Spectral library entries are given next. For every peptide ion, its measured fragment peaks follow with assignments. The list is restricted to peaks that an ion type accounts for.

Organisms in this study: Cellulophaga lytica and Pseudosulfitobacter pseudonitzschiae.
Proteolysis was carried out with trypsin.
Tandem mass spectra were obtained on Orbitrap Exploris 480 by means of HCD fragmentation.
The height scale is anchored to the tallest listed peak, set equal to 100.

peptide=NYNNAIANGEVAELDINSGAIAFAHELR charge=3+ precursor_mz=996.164
136.076 45 immonium Y
175.119 16 y1
229.093 20 internal NN
250.119 72 a2
278.114 53 b2
288.203 21 y2
300.129 33 internal NNA
375.131 13 b3-NH3
392.157 27 b3
417.247 15 y3
489.173 18 b4-NH3
506.200 19 b4
554.305 36 y4
560.210 48 b5-NH3
577.237 92 b5
625.344 42 y5
673.297 24 b6-NH3
690.319 25 b6
772.412 43 y6
843.448 76 y7
913.976 24 y17++
956.532 37 y8
963.508 21 y18++
1056.545 37 y20++
1084.589 41 y10
1113.565 39 y21++
1140.573 24 y22-NH3++
1149.083 100 y22++
1171.622 42 y11
1205.625 47 y23++
1241.141 21 y24++
1285.665 69 y12
1355.195 15 y26++
1398.741 32 y13
1513.780 40 y14
1626.863 21 y15
1826.948 12 y17
Confidence in the match: 99%